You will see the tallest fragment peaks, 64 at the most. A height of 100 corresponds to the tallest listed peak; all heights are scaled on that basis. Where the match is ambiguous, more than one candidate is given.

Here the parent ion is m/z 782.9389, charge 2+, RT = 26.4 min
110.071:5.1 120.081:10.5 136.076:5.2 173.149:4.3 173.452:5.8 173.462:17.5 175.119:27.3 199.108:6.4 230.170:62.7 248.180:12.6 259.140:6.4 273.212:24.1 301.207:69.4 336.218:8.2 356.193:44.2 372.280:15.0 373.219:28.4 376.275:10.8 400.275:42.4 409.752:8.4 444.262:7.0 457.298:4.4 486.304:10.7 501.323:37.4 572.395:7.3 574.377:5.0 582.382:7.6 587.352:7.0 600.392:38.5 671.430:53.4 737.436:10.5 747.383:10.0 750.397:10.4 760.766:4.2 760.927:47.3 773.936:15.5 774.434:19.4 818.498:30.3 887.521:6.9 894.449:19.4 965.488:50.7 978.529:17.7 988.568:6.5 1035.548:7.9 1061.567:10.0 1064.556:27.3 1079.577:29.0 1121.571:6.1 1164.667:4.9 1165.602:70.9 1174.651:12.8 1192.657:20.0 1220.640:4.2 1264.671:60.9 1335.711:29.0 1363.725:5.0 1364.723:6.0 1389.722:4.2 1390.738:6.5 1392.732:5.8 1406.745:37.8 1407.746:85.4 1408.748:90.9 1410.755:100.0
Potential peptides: {"[+229.1629]-AVTVAFC[+57.0215]TLPTR": "99%"}
Mods: a TMT 6/10/11-plex tag on the N-terminus and carbamidomethylation on C7
Chemical formula: C67[13C]4H118N17[15N]O19S
Precursor mass error: -0.9 ppm
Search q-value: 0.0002
Neutral mass: 1563.863 Da
Order not fixed by the main ion series: P10-T11
Fragment ions: y1 +R 175.119, y3 +PT 373.219, y4 +L 486.304, y5 +T 587.352, y6 +C[+57.0215] 747.383, y7 +F 894.449, y8 +A 965.488, y9 +V 1064.556, y10 +T 1165.602, y11 +V 1264.671, b1 +[+229.1629]-A 301.207, b2 +V 400.275, b3 +T 501.323, b4 +V 600.392, b5 +A 671.430, b6 +F 818.498, b7 +C[+57.0215] 978.529, b8 +T 1079.577, b9 +L 1192.657, y2-NH3 259.140, y3-NH3 356.193, b4-H2O 582.382, b8-H2O 1061.567, b9-H2O 1174.651, a1 273.212, a2 372.280, a4 572.395, a9 1164.667, p-H2O 2+ 773.936, p-NH3 2+ 774.434, internal-PT 199.108, F immonium 120.081, whole tag 230.170

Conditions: The sample under study is from Homo sapiens. Recorded for this sample: material: sperm from semen; clinical group: normal. Protein cleavage by trypsin. Spectra were recorded on Orbitrap Fusion using HCD fragmentation.